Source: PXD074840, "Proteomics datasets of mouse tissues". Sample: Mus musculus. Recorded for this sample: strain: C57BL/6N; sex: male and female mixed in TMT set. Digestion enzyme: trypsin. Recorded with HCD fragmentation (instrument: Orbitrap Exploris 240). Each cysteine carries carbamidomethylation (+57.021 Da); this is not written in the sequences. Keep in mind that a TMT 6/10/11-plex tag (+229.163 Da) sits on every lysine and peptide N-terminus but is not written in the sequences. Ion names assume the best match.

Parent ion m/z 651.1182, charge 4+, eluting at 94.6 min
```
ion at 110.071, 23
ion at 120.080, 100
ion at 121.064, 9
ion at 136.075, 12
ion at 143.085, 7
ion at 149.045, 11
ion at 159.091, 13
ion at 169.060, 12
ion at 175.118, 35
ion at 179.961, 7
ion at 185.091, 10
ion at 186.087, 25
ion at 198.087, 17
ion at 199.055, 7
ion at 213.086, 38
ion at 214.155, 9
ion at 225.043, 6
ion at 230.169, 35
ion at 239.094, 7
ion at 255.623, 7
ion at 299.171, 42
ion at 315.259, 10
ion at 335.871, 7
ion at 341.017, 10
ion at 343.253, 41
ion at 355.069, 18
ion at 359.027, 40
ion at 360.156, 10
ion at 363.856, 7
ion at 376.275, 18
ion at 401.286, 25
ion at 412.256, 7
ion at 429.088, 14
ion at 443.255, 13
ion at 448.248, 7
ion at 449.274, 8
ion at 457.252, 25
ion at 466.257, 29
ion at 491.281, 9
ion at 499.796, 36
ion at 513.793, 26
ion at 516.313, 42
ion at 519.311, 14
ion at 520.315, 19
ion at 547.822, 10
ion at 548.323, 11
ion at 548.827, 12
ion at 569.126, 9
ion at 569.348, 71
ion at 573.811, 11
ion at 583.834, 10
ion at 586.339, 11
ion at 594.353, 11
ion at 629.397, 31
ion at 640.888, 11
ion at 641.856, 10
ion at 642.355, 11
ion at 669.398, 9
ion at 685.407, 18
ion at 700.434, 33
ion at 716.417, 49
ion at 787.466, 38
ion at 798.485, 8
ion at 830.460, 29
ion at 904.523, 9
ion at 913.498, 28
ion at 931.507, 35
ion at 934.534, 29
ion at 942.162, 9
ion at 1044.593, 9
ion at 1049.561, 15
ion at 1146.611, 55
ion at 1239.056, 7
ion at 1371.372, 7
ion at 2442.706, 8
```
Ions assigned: {"175.12": "y1", "401.29": "y3", "516.31": "y4", "629.40": "y5", "700.43": "y6", "787.47": "y7", "934.53": "y8", "1049.56": "y9", "1146.61": "y10", "573.81": "y10 2+", "343.25": "b1", "569.35": "b3", "716.42": "b4", "830.46": "b5", "931.51": "b6", "1044.59": "b7", "913.50": "b6-H2O", "315.26": "a1", "185.09": "int PD-CO", "186.09": "int GQ", "213.09": "int PD", "299.17": "int IGQ", "360.16": "int PDF", "412.26": "int IIGQ", "120.08": "imm. F", "230.17": "intact tag"}
Ranked matches: {"IPEFNTIIGQLPDFSAIDLIR": 0.99}
Modified residues: only the fixed ones | Chemical formula: C118[13C]4H194N27[15N]O34 | Calculated mass: 2600.4417 Da | Error: +0.8 ppm | Share of listed intensity explained: 58% | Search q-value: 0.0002 | Protein: Meprin A subunit alpha (Mep1a, P28825) | Position in protein: 231-251 | Protein's organism: Mus musculus | Residues whose order the peaks leave open: P2-E3, I8-L11